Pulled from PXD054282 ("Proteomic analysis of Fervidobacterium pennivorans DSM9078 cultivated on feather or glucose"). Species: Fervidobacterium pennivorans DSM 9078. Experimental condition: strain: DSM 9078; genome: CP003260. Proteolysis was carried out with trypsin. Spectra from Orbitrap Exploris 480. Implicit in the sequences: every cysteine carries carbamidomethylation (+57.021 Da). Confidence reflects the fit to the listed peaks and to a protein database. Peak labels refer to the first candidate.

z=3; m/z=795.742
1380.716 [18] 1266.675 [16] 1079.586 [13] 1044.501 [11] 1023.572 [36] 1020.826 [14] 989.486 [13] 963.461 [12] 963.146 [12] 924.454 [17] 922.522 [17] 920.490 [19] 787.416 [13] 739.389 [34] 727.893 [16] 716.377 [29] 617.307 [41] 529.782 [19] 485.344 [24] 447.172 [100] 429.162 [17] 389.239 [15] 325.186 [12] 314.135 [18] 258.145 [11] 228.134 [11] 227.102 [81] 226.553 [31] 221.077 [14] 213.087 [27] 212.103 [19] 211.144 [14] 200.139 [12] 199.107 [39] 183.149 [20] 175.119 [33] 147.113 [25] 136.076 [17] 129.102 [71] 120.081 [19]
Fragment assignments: 221.08 = y2 +SD, 447.17 = y4 +PE, 727.89 = b13^2, 920.49 = b17^2, 429.16 = y4-H2O, 211.14 = b2-NH3, 325.19 = b3-NH3, 258.15 = internal TGV, 314.14 = internal PES, 120.08 = imm(F), 136.08 = imm(Y)
Peptide matches:
1) KVNPYVLFLHAGDINTGVPESD (60%)